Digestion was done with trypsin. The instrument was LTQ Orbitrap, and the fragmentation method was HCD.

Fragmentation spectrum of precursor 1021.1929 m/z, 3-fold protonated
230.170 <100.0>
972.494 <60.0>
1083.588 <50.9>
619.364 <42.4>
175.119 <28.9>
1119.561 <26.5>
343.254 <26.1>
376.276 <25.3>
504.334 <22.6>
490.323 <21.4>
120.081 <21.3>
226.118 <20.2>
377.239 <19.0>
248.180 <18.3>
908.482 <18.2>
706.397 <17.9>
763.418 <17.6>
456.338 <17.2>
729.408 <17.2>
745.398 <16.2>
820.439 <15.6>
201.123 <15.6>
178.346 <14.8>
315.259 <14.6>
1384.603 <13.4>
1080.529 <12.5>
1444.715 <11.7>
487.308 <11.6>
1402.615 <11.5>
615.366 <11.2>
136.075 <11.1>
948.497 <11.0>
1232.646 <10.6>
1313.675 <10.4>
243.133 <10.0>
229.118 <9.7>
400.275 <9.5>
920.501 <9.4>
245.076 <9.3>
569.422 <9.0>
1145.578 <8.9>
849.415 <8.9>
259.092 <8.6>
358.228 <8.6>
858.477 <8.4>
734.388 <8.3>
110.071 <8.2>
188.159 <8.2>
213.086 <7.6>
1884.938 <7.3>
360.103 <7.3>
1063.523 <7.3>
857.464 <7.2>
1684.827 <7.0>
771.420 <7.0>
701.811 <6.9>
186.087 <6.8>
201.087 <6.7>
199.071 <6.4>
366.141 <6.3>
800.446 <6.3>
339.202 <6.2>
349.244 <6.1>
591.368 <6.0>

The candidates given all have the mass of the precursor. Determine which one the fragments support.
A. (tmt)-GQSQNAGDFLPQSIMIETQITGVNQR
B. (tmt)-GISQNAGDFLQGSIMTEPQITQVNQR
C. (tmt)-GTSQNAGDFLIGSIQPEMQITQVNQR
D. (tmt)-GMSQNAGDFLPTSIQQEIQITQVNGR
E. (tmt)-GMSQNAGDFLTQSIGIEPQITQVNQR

Answer B: (tmt)-GISQNAGDFLQGSIMTEPQITQVNQR.

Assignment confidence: 98%
Peak assignments:
  175.119 y1
  745.398 y6
  858.477 y7
  1083.588 y9
  1313.675 y11
  1444.715 y12
  400.275 b2
  487.308 b3
  615.366 b4
  729.408 b5
  800.446 b6
  857.464 b7
  972.494 b8
  1119.561 b9
  1232.646 b10
  1684.827 y15-NH3
  339.202 int. PQI
  120.081 immonium F
  230.170 whole tag